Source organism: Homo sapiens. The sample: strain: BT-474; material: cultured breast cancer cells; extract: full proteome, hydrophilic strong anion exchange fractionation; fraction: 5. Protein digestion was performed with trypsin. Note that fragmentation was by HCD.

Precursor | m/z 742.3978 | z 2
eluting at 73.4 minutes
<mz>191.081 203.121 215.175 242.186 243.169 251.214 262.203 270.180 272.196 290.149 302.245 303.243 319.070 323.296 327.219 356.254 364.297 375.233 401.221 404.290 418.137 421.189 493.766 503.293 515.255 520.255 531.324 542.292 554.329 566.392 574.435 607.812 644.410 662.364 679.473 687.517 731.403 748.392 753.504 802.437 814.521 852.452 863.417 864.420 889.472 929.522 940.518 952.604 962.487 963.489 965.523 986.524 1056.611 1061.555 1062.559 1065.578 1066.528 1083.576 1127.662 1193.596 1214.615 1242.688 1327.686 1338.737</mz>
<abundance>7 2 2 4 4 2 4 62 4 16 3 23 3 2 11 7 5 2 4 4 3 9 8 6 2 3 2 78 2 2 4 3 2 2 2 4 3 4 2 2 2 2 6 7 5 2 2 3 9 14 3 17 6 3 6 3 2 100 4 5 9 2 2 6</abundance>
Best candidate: [Carbamyl]-IIMPPSALDQLSR
Probability correct: 99%
Other candidates: none
PTMs: carbamylation on the N-terminus
Formula: C64H110N18O20S
Monoisotopic mass: 1482.7864 Da
Precursor mass error: -3.6 ppm
Share of listed intensity explained: 59%
Bonds covered: 8 of 12
Order not shown by the fragments: I1-I2, L8-D9, L11-R13
Peak assignments: 1083.58 y10, 542.29 y10++, 270.18 b2, 986.52 y9, 963.49 b9-H2O, 1214.62 y11, 493.77 y9++, 503.29 y4, 889.47 y8, 242.19 a2, 401.22 b3, 607.81 y11++, 731.40 y6, 375.23 y3, 802.44 y7